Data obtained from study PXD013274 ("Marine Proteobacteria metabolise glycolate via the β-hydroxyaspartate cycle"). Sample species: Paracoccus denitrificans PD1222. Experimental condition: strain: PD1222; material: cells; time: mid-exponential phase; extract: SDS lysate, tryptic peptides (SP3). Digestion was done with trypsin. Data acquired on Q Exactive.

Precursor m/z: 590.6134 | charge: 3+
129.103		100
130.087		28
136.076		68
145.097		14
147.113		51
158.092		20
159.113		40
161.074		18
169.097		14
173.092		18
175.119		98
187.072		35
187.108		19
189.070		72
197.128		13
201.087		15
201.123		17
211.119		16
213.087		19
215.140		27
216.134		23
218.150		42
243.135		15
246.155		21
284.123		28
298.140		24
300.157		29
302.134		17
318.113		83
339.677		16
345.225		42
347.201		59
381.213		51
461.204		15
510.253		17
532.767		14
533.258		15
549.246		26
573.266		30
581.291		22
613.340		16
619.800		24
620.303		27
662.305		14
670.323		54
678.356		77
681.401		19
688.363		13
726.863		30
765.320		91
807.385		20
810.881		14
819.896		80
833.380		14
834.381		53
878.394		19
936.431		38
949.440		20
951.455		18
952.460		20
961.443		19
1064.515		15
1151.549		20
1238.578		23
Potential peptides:
- MGELTSSKEEPAEYAK - 99%
Modifications: none; Theoretical neutral mass: 1768.8189 Da; Matched intensity: 58%; Cleavages seen: 15 of 15; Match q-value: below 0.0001; Source protein: Phasin (Pden_0959, A1B0M6); Precursor neutral mass: 1768.818 Da; Order taken from the database: none
Fragment matches: y1-18 (129.103), b3 (318.113), y15^2+ (819.896), b2 (189.070), imm Y (136.076), y12^2+ (670.323), y1 (147.113), y3 (381.213), y2 (218.150), y8 (936.431), internal GE (187.072), y13^2+ (726.863), internal GEL (300.157), y1-17 (130.087), y11^2+ M+1 (620.303), internal LT (215.140), y11^2+ (619.800), internal EPA (298.140), internal SK (216.134), y11 (1238.578), y5 (581.291), y10 (1151.549), y7 (807.385), internal AE-28 (173.092), a2 (161.074), y2-17 (201.123), y4 (510.253), y6^2+ (339.677), y9 (1064.515), internal PAEY (461.204), internal EL (243.135), internal AE (201.087), internal PA (169.097), y15-18^2+ (810.881), y9^2+ (532.767), internal LT-18 (197.128)
Apparently also in the isolation window: ETALSEMQDR, charge 2, m/z 590.27; its peaks: y1 (175.119), b3 (302.134), y4 (549.246), y6 (765.320), y8 (949.440)